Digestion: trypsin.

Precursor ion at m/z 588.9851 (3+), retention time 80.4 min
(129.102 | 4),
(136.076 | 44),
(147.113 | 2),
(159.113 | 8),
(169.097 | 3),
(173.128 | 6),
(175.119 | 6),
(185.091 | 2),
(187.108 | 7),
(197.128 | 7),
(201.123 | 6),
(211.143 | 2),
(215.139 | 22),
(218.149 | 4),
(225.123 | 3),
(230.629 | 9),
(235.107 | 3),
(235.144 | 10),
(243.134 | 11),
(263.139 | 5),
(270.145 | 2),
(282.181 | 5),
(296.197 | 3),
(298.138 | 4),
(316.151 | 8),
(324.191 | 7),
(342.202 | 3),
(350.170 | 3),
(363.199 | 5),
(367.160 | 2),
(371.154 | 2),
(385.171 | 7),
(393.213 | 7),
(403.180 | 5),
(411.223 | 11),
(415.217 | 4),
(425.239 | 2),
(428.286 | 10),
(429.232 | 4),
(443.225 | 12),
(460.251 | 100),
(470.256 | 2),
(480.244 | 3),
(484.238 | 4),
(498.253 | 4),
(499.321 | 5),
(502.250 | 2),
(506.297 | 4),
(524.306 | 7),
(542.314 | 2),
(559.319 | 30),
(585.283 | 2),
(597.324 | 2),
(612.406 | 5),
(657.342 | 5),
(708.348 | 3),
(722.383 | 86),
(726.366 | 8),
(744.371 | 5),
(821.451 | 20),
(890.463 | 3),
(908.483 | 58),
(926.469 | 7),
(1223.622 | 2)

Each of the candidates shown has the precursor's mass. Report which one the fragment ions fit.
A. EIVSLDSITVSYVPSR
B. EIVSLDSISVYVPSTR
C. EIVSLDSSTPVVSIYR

Select B (EIVSLDSISVYVPSTR).

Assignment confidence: confident
Marked peaks: 175.119 (y1), 363.199 (y3), 460.251 (y4), 230.629 (y4++), 559.319 (y5), 722.383 (y6), 821.451 (y7), 908.483 (y8), 1223.622 (y11), 243.134 (b2), 342.202 (b3), 429.232 (b4), 542.314 (b5), 657.342 (b6), 744.371 (b7), 443.225 (y4-NH3), 225.123 (b2-H2O), 324.191 (b3-H2O), 524.306 (b5-H2O), 726.366 (b7-H2O), 215.139 (a2), 159.113 (int(VS-CO)), 169.097 (int(VS-H2O)), 173.128 (int(SL-CO)), 185.091 (int(PS)), 187.108 (int(VS)), 197.128 (int(VP)), 201.123 (int(SL)), 235.144 (int(VY-CO)), 263.139 (int(VY)), 298.138 (int(SLD-H2O)), 316.151 (int(SLD)), 350.170 (int(SVY)), 403.180 (int(SLDS)), 415.217 (int(VSLD)), 136.076 (immonium Y)